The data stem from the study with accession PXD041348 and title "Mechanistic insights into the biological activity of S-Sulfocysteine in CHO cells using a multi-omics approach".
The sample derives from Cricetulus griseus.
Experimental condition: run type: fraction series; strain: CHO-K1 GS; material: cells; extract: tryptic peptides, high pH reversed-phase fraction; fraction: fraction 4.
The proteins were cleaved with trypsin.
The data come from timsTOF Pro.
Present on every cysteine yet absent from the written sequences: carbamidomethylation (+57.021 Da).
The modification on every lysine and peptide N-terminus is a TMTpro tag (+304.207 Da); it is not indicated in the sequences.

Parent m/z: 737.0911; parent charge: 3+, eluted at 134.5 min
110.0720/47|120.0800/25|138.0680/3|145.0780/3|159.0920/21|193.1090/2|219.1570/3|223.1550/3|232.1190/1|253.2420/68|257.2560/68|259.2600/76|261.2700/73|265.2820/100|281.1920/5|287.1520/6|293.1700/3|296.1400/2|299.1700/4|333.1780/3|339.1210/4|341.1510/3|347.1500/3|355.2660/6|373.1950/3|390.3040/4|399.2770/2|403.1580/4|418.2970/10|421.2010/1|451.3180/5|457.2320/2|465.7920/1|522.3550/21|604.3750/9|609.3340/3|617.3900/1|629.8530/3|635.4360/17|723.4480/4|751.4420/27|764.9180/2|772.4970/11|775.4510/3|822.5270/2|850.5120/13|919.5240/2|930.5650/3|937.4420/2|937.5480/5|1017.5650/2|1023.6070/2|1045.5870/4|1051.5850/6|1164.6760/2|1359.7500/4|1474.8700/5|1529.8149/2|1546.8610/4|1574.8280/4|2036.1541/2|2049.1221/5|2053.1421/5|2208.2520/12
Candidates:
#1 IWFVSNIDGTHIAK | 0.99
PTMs: only the fixed ones
Molecular formula: C91[13C]14H163N21[15N]4O26
Matched intensity: 32%
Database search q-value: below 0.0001
Measured neutral mass: 2208.251 Da
Fragment annotation:
110.0720/47 imm(H)|120.0800/25 imm(F)|138.0680/3 unknown|145.0780/3 unknown|159.0920/21 imm(W)|193.1090/2 unknown|219.1570/3 unknown|223.1550/3 unknown|232.1190/1 unknown|253.2420/68 unknown|257.2560/68 unknown|259.2600/76 unknown|261.2700/73 unknown|265.2820/100 unknown|281.1920/5 unknown|287.1520/6 unknown|293.1700/3 unknown|296.1400/2 unknown|299.1700/4 unknown|333.1780/3 unknown|339.1210/4 unknown|341.1510/3 unknown|347.1500/3 unknown|355.2660/6 unknown|373.1950/3 unknown|390.3040/4 a1|399.2770/2 unknown|403.1580/4 unknown|418.2970/10 b1|421.2010/1 unknown|451.3180/5 y1|457.2320/2 unknown|465.7920/1 unknown|522.3550/21 y2|604.3750/9 b2|609.3340/3 unknown|617.3900/1 unknown|629.8530/3 unknown|635.4360/17 y3|723.4480/4 a3|751.4420/27 b3|764.9180/2 unknown|772.4970/11 y4|775.4510/3 unknown|822.5270/2 unknown|850.5120/13 b4|919.5240/2 b5-H2O|930.5650/3 y6|937.4420/2 unknown|937.5480/5 b5|1017.5650/2 unknown|1023.6070/2 unknown|1045.5870/4 y7|1051.5850/6 b6|1164.6760/2 b7|1359.7500/4 y10|1474.8700/5 unknown|1529.8149/2 unknown|1546.8610/4 unknown|1574.8280/4 b11|2036.1541/2 unknown|2049.1221/5 unknown|2053.1421/5 unknown|2208.2520/12 unknown